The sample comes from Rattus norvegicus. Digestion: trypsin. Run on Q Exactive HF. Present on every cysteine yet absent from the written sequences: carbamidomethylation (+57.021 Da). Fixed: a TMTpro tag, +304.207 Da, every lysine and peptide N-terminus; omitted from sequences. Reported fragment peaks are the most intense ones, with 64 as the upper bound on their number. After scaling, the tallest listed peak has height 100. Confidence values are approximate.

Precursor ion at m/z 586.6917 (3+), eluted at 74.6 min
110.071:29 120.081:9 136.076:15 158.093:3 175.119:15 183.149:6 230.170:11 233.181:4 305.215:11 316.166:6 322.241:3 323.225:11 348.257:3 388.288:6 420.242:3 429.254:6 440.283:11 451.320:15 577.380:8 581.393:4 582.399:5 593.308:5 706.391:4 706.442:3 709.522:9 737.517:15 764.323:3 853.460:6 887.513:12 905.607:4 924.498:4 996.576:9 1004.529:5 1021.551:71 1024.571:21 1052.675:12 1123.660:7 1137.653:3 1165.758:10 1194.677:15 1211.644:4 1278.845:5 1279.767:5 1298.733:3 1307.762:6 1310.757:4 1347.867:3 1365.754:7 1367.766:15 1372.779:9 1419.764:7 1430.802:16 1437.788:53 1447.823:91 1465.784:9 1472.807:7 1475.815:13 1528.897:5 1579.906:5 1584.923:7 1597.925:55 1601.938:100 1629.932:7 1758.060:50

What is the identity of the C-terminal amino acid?
Arginine, i.e. R.

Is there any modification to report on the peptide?
None to report.

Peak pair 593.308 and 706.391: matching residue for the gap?
That is a gap of 113.083, so it matches leucine or isoleucine (L/I) (residue mass 113.084).

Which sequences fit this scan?
KPAFILSSMR
Posterior probability: 99%
Could also be: n/a

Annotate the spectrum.
m/z 175.119: y1
m/z 593.308: y5
m/z 706.391: y6
m/z 853.460: y7
m/z 924.498: y8
m/z 1021.551: y9
m/z 737.517: b1
m/z 905.607: b3
m/z 1052.675: b4
m/z 1165.758: b5
m/z 1278.845: b6
m/z 158.093: y1-17
m/z 1004.529: y9-17
m/z 1347.867: b7-18
m/z 709.522: a1
m/z 1758.060: parent
m/z 316.166: int. PAF
m/z 120.081: Imm-F
m/z 305.215: whole tag

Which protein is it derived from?
85/88 kDa calcium-independent phospholipase A2 (Pla2g6, P97570), residues 463 to 472.

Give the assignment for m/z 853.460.
The m/z 853.460 peak is y7, meaning the last 7 residues (FILSSMR), charge 1+.

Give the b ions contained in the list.
b1, b3, b4, b5 and b6.